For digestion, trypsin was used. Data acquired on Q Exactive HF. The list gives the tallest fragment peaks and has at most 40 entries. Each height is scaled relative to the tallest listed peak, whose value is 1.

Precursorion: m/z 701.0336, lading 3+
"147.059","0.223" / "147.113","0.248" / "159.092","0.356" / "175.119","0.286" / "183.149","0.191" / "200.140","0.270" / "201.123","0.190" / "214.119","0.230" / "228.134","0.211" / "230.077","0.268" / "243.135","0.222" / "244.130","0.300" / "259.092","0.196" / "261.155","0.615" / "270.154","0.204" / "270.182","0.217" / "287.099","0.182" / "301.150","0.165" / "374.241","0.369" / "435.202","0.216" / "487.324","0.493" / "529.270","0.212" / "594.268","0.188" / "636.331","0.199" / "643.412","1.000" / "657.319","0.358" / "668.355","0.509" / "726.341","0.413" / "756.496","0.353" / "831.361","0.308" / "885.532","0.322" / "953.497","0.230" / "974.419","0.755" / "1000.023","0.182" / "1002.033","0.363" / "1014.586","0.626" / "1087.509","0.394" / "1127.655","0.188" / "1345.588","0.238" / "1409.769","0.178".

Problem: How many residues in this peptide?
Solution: 18 residues in total.

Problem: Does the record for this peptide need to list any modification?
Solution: Yes. Modification list: propionamide on C7 and methylation on E8.

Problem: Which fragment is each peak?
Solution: 147.113 = y1, 261.155 = y2, 374.241 = y3, 487.324 = y4, 643.412 = y6, 756.496 = y7, 885.532 = y8, 1014.586 = y9, 1127.655 = y10, 301.150 = b3, 529.270 = b5, 657.319 = b6, 831.361 = b7, 974.419 = b8, 1087.509 = b9, 1345.588 = b11, 244.130 = y2-NH3, 200.140 = internal-VQ-CO, 228.134 = internal-VQ, 243.135 = internal-IE, 259.092 = internal-EE, 270.182 = internal-LGV

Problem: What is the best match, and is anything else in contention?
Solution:
- KGDEVQC[Propionamide]E[Methyl]IEELGVIINK (90%)

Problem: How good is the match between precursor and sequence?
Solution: theoretical_mz=701.0330; error=+0.8 ppm.

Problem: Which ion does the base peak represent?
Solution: m/z 643.412 is assigned as y6, that is, the last 6 residues (GVIINK), charge 1+.

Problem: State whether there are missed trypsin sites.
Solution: 1 missed: after K1.